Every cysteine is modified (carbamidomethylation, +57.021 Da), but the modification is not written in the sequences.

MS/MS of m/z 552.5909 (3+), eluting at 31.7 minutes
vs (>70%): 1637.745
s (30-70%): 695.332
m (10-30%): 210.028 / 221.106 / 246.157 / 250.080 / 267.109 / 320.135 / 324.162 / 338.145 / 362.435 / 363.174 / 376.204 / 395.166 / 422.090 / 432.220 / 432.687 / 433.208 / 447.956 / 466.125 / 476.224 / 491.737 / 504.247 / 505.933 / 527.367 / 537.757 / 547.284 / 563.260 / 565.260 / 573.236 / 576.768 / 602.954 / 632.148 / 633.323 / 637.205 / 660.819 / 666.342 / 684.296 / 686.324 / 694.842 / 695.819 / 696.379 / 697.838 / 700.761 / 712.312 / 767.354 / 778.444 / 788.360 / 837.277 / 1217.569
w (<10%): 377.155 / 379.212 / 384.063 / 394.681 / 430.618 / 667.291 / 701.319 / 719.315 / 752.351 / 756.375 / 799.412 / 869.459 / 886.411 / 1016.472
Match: EHAGLFDVSHMGQ(deam)AR, very strong, 98%
Mods: deamidation on Q13; Chemical formula: C70H106N22O23S; Precursor mass error: -0.8 ppm; Matched intensity: 18%; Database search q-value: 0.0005; Protein match: aminomethyltransferase (gcvT, A0A0H3CD57); Neutral mass: 1654.751 Da; Residues whose order the peaks leave open: E1-H2, L5-D7, V8-H10, G12-Q13, A14-R15
Assigned peaks: y13++ 695.332; b3+ 338.145; y5+ 563.260; y4+ 432.220; b4+ 395.166; y13-H2O++ 686.324; y2+ 246.157; b3-H2O+ 320.135; b2+ 267.109; y8+ 886.411; b4-H2O+ 377.155

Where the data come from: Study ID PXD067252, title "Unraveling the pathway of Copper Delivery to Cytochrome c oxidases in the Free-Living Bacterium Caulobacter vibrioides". Species of origin: Caulobacter vibrioides NA1000. Recorded for this sample: strain: NA1000; material: whole cells. For digestion, trypsin was used. Instrument of acquisition: timsTOF Pro.